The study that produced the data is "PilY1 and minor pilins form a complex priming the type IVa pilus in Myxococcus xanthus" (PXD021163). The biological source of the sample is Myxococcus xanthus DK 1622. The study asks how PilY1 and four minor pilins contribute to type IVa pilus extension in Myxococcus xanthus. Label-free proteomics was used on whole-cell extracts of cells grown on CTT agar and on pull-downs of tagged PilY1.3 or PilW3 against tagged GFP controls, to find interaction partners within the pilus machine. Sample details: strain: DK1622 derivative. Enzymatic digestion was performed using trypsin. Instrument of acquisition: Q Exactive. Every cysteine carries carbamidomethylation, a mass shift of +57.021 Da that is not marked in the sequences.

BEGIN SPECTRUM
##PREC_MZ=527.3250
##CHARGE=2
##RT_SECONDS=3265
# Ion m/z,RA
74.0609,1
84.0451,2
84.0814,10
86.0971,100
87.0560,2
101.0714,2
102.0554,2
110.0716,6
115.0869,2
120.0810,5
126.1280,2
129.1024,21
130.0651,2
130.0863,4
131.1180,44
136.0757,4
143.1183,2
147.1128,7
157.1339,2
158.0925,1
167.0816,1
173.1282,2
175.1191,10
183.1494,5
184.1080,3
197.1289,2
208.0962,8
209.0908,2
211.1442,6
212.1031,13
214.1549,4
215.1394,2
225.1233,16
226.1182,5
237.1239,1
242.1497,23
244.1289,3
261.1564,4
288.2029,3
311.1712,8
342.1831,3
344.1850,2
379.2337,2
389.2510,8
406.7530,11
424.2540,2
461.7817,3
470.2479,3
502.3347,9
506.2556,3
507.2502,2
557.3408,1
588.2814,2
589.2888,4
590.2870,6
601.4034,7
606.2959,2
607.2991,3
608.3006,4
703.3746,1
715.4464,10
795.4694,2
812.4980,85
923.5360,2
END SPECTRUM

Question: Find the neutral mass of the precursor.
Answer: Computed: 1052.635 Da. Method: (m/z − 1.00728) × 2.

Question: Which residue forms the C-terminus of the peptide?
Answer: R, that is, arginine.

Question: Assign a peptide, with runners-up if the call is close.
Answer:
1. LQPNVLTLR [0.99]

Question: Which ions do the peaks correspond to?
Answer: imm T at 74.06, imm Q-NH3 at 84.05, imm L/I at 86.10, imm N at 87.06, imm Q at 101.07, y1-NH3 at 158.09, y1 at 175.12, internal PN-CO at 184.11, internal LT-H2O at 197.13, internal PN at 212.10, a2 at 214.15, internal LT at 215.14, b2-NH3 at 225.12, internal QP at 226.12, b2 at 242.15, y2 at 288.20, internal PNV at 311.17, y3 at 389.25, y7++ at 406.75, internal PNVL at 424.25, y8-H2O++ at 461.78, y4 at 502.33, y5 at 601.40, y6 at 715.45, y7-NH3 at 795.47, y7 at 812.50, y8-NH3 at 923.54